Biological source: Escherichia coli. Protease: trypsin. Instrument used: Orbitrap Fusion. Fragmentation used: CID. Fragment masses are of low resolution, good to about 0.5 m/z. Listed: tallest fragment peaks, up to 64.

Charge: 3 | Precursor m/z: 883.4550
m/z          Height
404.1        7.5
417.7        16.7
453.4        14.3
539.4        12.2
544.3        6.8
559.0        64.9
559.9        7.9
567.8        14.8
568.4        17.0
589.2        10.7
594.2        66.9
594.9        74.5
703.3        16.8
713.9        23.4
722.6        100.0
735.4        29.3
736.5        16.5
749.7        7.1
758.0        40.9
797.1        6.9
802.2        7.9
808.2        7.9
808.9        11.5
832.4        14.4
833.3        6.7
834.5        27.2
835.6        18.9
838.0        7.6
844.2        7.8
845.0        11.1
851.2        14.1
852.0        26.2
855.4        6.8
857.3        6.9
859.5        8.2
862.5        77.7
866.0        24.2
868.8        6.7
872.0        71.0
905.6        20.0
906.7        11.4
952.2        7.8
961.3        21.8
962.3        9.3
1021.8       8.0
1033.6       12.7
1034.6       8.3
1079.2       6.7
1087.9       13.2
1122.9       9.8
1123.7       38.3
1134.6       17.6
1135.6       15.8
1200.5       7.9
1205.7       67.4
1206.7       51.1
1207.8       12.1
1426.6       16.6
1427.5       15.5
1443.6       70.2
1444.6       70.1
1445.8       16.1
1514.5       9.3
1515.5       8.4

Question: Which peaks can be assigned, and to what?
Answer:
404.1: y3+ +DNR
589.2: y5+ +NA
703.3: y6+ +N
832.4: y7+ +E
961.3: y8+ +E
1443.6: y12+
722.6: y12++
1514.5: y13+ +A
758.0: y13++
808.2: y14++ +T
872.0: y15++ +Q
539.4: b3+ +[+229.1629]-VPL
735.4: b5+ +PV
834.5: b6+ +V
417.7: b6++
905.6: b7+ +A
453.4: b7++
1033.6: b8+ +Q
1134.6: b9+ +T
1205.7: b10+ +A
1087.9: b18++
1122.9: b19++ +A
1200.5: y10-NH3+
1426.6: y12-NH3+
736.5: b5+ iso1
833.3: y7+ iso1
835.6: b6+ iso1
906.7: b7+ iso1
962.3: y8+ iso1
1034.6: b8+ iso1
1135.6: b9+ iso1
1206.7: b10+ iso1
1427.5: y12-NH3+ iso1
1444.6: y12+ iso1
1515.5: y13+ iso1

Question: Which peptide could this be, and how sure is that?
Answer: [+229.1629]-VPLPVVAQTAPEQQEENNADNR (0.99)

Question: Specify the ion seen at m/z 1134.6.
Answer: Ion b9+ is the peak at m/z 1134.6: the first 9 residues (VPLPVVAQT), charge 1+.